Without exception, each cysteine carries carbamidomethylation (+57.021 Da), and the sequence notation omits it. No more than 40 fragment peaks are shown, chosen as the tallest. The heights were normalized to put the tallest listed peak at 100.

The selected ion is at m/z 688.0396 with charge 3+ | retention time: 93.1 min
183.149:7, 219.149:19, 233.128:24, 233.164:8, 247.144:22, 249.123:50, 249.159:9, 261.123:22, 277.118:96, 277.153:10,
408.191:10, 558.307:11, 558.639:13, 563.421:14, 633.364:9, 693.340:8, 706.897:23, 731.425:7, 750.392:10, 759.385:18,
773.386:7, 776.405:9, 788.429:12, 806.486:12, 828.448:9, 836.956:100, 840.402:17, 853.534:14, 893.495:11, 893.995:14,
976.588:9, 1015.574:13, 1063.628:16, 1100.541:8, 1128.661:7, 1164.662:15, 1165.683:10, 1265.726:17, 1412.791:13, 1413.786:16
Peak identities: 233.128: internal PY-28; 249.123: a2; 249.159: internal YL-28; 261.123: internal PY; 277.118: b2; 277.153: internal YL; 408.191: internal PYF; 558.307: y14(3+); 558.639: y14(3+)+i; 633.364: y11(2+); 706.897: y12(2+); 788.429: y13(2+); 806.486: y6; 828.448: y14-17(2+); 836.956: y14(2+); 893.495: y15(2+); 893.995: y15(2+)+i; 976.588: y8; 1063.628: y9; 1164.662: y10; 1265.726: y11; 1412.791: y12; 1413.786: y12+i
First choice: FEIPYFTTSGIQVRYLK (near certain)
PTMs: none | Explained intensity: 72% | Taxon: Homo sapiens | Neutral mass: 2061.097 Da | Order not fixed by the main ion series: F1-E2, G10-I11, Q12-K17

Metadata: Taxonomy: Homo sapiens. Conditions of this sample: strain: NB4; material: cells; medium: RPMI-1640; method: label-free nanoLC-MS/MS, Q Exactive, Top10 HCD. For digestion, trypsin was used. Precursor fragmentation: HCD.